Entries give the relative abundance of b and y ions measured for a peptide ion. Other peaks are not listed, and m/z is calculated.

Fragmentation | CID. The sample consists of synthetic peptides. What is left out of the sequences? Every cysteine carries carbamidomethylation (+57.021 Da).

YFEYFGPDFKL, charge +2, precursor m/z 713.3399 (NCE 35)
260.197   14 y2
310.176   1 y5²⁺
311.139   43 b2
407.265   20 y3
412.221   3 y7²⁺
440.182   43 b3
493.753   1 y8²⁺
522.292   2 y4
558.274   8 y9²⁺
603.245   32 b4
619.345   27 y5
631.808   7 y10²⁺
647.793   3 b10²⁺
676.366   100 y6
750.313   36 b5
807.335   16 b6
823.435   66 y7
904.388   1 b7
986.498   61 y8
1019.415   22 b8
1115.541   83 y9
1166.483   33 b9
1262.609   5 y10
1294.578   3 b10

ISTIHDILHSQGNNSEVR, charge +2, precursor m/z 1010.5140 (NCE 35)
415.255   4 b4
490.262   6 y4
552.314   9 b5
559.304   1 b10²⁺
564.263   7 y10²⁺
604.305   14 y5
623.333   6 b11²⁺
667.341   51 b6
677.347   9 y12²⁺
718.348   13 y6
734.861   9 y13²⁺
775.369   35 y7
780.425   38 b7
803.390   43 y14²⁺
809.403   13 b15²⁺
873.924   6 b16²⁺
893.509   36 b8
903.428   55 y8
910.456   39 y16²⁺
923.458   17 b17²⁺
990.460   97 y9
1030.568   38 b9
1117.600   16 b10
1127.519   100 y10
1240.603   84 y11
1245.659   11 b11
1302.680   8 b12
1353.687   46 y12
1416.723   8 b13
1468.714   27 y13
1530.766   3 b14
1617.798   4 b15
1718.857   3 y15
1746.841   7 b16
1845.909   13 b17

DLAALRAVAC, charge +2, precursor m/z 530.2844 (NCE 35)
179.048   23 y1
229.118   6 b2
250.086   56 y2
300.155   8 b3
345.192   1 y6²⁺
349.154   4 y3
356.211   1 b7²⁺
371.193   8 b4
380.710   1 y7²⁺
405.745   1 b8²⁺
416.229   7 y8²⁺
420.191   6 y4
441.264   2 b9²⁺
472.771   1 y9²⁺
484.277   8 b5
576.292   13 y5
640.378   8 b6
689.376   15 y6
711.415   6 b7
760.413   12 y7
810.483   100 b8
831.451   12 y8
881.520   42 b9
944.535   1 y9

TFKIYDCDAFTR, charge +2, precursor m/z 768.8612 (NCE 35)
249.123   2 b2
276.167   3 y2
377.218   9 b3
385.169   1 y6²⁺
423.235   4 y3
490.302   44 b4
494.272   47 y4
522.229   1 b8²⁺
524.214   1 y8²⁺
609.299   5 y5
631.282   1 b10²⁺
644.803   63 y10²⁺
653.366   12 b5
681.805   1 b11²⁺
718.337   5 y11²⁺
769.330   1 y6
884.357   29 y7
928.423   1 b7
1043.450   13 b8
1047.420   100 y8
1114.487   2 b9
1160.504   48 y9
1261.556   2 b10
1288.599   6 y10
1362.604   2 b11

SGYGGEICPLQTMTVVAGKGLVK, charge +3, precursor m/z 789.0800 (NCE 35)
246.181   1 y2
301.205   1 y6²⁺
308.124   2 b3
359.265   1 y3
365.146   1 b4
386.258   1 y8²⁺
416.287   2 y4
422.167   2 b5
486.316   1 y10²⁺
544.382   2 y5
551.210   8 b6
601.403   3 y6
602.360   3 y12²⁺
664.294   12 b7
666.389   3 y13²⁺
672.440   4 y7
722.931   5 y14²⁺
771.458   45 y15²⁺
771.509   45 y8
824.324   5 b8
851.473   100 y16²⁺
870.577   2 y9
908.015   71 y17²⁺
921.377   2 b9
971.625   5 y10
972.536   14 y18²⁺
975.477   2 b19²⁺
1001.047   34 y19²⁺
1029.558   59 y20²⁺
1034.461   2 b10
1060.529   4 b21²⁺
1102.665   1 y11
1111.090   2 y21²⁺
1139.600   1 y22²⁺
1162.520   1 b11
1203.713   1 y12
1263.567   1 b12
1331.771   1 y13
1394.608   1 b13
1495.656   1 b14
1541.908   1 y15
1594.724   1 b15
1764.829   1 b17

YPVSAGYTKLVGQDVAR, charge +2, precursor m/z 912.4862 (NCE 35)
261.123   1 b2
345.224   26 y3
360.192   4 b3
429.246   4 y8²⁺
447.224   3 b4
460.251   9 y4
493.293   1 y9²⁺
518.261   6 b5
540.790   1 b10²⁺
543.817   2 y10²⁺
575.282   7 b6
588.310   8 y5
590.324   2 b11²⁺
625.349   3 y11²⁺
645.331   100 y6
653.859   8 y12²⁺
689.378   11 y13²⁺
732.894   79 y14²⁺
738.346   10 b7
740.378   2 b14²⁺
744.400   67 y7
782.428   26 y15²⁺
789.912   1 b15²⁺
825.430   1 b16²⁺
830.954   81 y16²⁺
839.393   7 b8
857.484   85 y8
967.488   22 b9
985.579   50 y9
1080.572   28 b10
1086.627   75 y10
1179.641   52 b11
1236.662   6 b12
1249.690   30 y11
1306.711   87 y12
1364.721   6 b13
1377.749   29 y13
1464.781   50 y14
1479.748   26 b14
1563.849   16 y15
1578.816   4 b15
1649.853   5 b16
1660.902   1 y16

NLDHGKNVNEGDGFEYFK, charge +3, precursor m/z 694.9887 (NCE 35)
228.134   7 b2
229.126   1 y3²⁺
269.124   1 b5²⁺
294.181   9 y2
333.172   1 b6²⁺
343.161   6 b3
367.181   1 y5²⁺
390.193   3 b7²⁺
439.728   16 b8²⁺
453.206   2 y7²⁺
457.245   24 y3
480.220   11 b4
496.749   10 b9²⁺
537.242   7 b5
546.238   2 y9²⁺
561.270   14 b10²⁺
586.287   15 y4
603.259   3 y10²⁺
647.295   18 b12²⁺
652.793   6 y11²⁺
665.337   8 b6
675.805   3 b13²⁺
709.815   2 y12²⁺
733.356   9 y5
749.339   9 b14²⁺
773.862   6 y13²⁺
779.379   5 b7
790.377   53 y6
802.373   55 y14²⁺
813.861   27 b15²⁺
870.902   87 y15²⁺
878.448   20 b8
895.392   24 b16²⁺
905.404   23 y7
928.416   100 y16²⁺
962.425   85 y8
968.927   17 b17²⁺
984.958   2 y17²⁺
992.491   5 b9
1091.468   30 y9
1121.533   1 b10
1178.555   1 b11
1205.511   23 y10
1293.582   1 b12
1304.579   2 y11
1350.603   1 b13
1418.622   2 y12
1497.672   1 b14
1546.717   1 y13
1603.739   1 y14

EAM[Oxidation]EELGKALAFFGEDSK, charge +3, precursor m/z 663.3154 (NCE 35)
201.087   1 b2
234.145   4 y2
268.122   1 y5²⁺
341.656   3 y6²⁺
348.122   2 b3
349.172   4 y3
415.190   13 y7²⁺
450.709   6 y8²⁺
452.708   1 b8²⁺
477.165   1 b4
478.214   9 y4
488.226   9 b9²⁺
507.251   3 y9²⁺
535.236   100 y5
542.769   1 y10²⁺
544.768   11 b10²⁺
580.287   17 b11²⁺
606.208   3 b5
606.817   6 y11²⁺
635.327   15 y12²⁺
653.821   18 b12²⁺
682.304   67 y6
691.869   16 y13²⁺
719.292   12 b6
727.355   29 b13²⁺
756.391   12 y14²⁺
776.313   4 b7
820.912   12 y15²⁺
829.373   76 y7
877.901   5 b16²⁺
894.430   10 y16²⁺
900.410   54 y8
904.408   3 b8
921.417   6 b17²⁺
929.948   2 y17²⁺
975.445   9 b9
1013.494   4 y9
1084.531   2 y10
1088.529   5 b10
1159.566   5 b11
1212.626   1 y11
1269.647   1 y12
1306.635   1 b12
1382.731   1 y13
1453.703   1 b13
1511.774   1 y14
1640.817   1 y15